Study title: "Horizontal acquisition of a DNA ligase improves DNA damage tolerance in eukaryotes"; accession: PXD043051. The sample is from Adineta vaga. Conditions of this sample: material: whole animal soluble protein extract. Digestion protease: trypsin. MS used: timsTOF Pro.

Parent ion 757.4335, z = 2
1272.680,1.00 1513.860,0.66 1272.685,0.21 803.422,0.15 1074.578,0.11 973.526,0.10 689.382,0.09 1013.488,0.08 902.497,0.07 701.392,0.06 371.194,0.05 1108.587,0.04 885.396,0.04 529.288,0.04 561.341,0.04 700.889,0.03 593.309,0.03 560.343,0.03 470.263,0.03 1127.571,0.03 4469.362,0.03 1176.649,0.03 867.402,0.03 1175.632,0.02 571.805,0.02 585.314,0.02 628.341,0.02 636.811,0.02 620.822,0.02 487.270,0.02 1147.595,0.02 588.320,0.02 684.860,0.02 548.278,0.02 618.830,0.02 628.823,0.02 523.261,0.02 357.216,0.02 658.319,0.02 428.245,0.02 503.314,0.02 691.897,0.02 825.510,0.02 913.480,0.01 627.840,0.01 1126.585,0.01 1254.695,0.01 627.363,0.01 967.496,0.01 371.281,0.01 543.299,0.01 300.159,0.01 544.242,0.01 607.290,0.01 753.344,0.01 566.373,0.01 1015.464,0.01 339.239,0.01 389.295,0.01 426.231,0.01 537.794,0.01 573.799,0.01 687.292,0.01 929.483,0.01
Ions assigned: 503.314: y4+, 560.343: y5+, 689.382: y6+, 803.422: y7+, 902.497: y8+, 973.526: y9+, 487.270: y9++, 1074.578: y10+, 537.794: y10++, 1175.632: y11+, 588.320: y11++, 1272.680: y12+, 700.889: y13++, 339.239: b3+, 1126.585: b11+, 627.840: b12++, 529.288: y10-NH3++, 628.341: y12-NH3++, 691.897: y13-H2O++, 618.830: b12-H2O++, 1513.860: prec+, 357.216: int. DKL, 371.194: int. PTTA, 470.263: int. PTTAV
Call: LKPTTAVNEGDKLK, confident, 99%
Chemical formula: C66H116N18O22; Calculated mass: 1512.8512 Da; Matched intensity: 71%; Order not shown by the fragments: L13-K14